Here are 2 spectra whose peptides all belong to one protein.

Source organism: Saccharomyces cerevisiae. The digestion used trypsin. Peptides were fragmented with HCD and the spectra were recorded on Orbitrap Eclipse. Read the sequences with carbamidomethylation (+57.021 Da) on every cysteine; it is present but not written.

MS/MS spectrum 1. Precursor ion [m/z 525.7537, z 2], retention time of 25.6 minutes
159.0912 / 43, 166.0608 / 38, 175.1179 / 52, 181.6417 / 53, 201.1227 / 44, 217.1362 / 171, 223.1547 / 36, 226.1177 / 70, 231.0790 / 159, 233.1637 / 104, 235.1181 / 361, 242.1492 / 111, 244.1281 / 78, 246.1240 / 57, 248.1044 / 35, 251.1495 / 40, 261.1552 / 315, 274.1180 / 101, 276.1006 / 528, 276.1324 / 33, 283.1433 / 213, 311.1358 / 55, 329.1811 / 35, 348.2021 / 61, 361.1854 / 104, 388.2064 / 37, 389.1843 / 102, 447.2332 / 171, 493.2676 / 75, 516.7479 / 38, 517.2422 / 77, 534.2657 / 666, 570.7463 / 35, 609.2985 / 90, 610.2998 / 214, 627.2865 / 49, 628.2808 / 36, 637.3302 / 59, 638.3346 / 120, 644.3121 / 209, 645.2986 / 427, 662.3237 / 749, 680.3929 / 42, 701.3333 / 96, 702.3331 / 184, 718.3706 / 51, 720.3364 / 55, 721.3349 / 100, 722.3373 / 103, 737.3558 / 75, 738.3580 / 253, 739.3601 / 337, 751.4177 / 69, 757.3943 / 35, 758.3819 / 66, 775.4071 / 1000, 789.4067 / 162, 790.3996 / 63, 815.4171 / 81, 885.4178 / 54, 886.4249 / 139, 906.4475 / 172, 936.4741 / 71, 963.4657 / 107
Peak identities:
261.16 → y2 +NK
447.23 → y3 +W
534.27 → y4 +S
662.32 → y5 +Q
775.41 → y6 +L
388.21 → y6++
906.45 → y7 +M
963.47 → y8 +G
276.10 → b3 +SGM
389.18 → b4 +L
517.24 → b5 +Q
244.13 → y2-NH3
644.31 → y5-H2O
645.30 → y5-NH3
757.39 → y6-H2O
758.38 → y6-NH3
248.10 → a3
516.75 → precursor-H2O++
242.15 → internal LQ
246.12 → internal SW-CO
274.12 → internal SW
329.18 → internal LQS
159.09 → imm W
Top candidate: SGMLQSWNK
Match confidence: near certain, 99%

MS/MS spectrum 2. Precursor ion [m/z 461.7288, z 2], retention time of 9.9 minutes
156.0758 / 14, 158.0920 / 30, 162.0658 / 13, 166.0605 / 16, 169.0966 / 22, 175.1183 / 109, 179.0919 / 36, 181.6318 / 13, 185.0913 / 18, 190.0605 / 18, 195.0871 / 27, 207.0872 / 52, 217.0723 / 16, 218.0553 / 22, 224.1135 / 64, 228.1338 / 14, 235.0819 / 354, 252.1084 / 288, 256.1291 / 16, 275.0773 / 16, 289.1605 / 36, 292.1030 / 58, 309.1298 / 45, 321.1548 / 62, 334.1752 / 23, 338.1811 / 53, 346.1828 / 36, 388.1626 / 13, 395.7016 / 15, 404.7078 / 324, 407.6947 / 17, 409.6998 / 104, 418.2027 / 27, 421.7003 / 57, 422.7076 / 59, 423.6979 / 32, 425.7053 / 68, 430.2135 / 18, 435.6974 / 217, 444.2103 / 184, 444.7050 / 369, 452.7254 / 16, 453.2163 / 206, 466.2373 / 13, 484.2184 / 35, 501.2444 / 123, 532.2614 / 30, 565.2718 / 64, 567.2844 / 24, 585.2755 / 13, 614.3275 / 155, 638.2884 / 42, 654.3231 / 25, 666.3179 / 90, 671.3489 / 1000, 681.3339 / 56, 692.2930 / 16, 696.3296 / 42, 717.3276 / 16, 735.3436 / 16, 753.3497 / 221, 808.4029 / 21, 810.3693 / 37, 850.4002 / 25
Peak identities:
175.12 → y1 +R
338.18 → y2 +Y
501.24 → y3 +Y
614.33 → y4 +L
671.35 → y5 +G
808.40 → y6 +H
404.71 → y6++
252.11 → b2 +NH
309.13 → b3 +G
585.28 → b5 +LY
158.09 → y1-NH3
321.15 → y2-NH3
484.22 → y3-NH3
654.32 → y5-NH3
235.08 → b2-NH3
292.10 → b3-NH3
224.11 → a2
452.73 → precursor-H2O++
453.22 → precursor-NH3++
195.09 → internal HG
334.18 → internal GLY
Top candidate: NHGLYYR
Match confidence: near certain, 99%

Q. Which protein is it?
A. Beta-glucan synthesis-associated protein KRE6 (KRE6, P32486).

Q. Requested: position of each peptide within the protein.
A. NHGLYYR (386-392), SGMLQSWNK (393-401).

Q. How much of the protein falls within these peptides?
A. covered=16; length=720 residues; coverage=2%